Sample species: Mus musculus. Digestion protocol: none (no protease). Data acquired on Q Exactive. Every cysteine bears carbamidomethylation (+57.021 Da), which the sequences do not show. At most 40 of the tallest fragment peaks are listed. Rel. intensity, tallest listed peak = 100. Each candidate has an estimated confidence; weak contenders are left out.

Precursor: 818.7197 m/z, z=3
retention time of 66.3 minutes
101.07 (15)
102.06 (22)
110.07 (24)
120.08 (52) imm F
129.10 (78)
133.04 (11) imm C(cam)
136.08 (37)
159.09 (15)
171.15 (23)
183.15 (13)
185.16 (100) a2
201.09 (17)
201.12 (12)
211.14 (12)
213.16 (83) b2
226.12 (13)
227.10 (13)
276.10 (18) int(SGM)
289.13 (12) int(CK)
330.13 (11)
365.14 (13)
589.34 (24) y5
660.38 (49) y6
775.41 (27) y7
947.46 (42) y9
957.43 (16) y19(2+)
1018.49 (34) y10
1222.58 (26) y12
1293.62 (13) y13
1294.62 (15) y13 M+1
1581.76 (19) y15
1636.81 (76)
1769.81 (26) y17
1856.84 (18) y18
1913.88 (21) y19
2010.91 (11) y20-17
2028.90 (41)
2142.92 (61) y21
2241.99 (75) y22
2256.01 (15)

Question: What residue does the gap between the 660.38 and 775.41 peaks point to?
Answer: Here the gap is 115.03, a match for aspartate (D) with its residue mass of 115.03.

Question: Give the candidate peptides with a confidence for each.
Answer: LVVDNGSGMCKAGFAGDDAPRAVF (near certain, 99%)

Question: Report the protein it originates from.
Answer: Actin, cytoplasmic 1 (Actb, P60710), residues 8 to 31.

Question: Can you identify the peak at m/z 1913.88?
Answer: m/z 1913.88 is assigned as y19, that is, the last 19 residues (GSGMCKAGFAGDDAPRAVF), charge 1+.

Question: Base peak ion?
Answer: The ion at m/z 185.16 is a2, corresponding to the first 2 residues (LV), charge 1+, minus CO.

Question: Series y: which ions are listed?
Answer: y5, y6, y7, y9, y10, y12, y13, y15, y17, y18, y19, y21 and y22.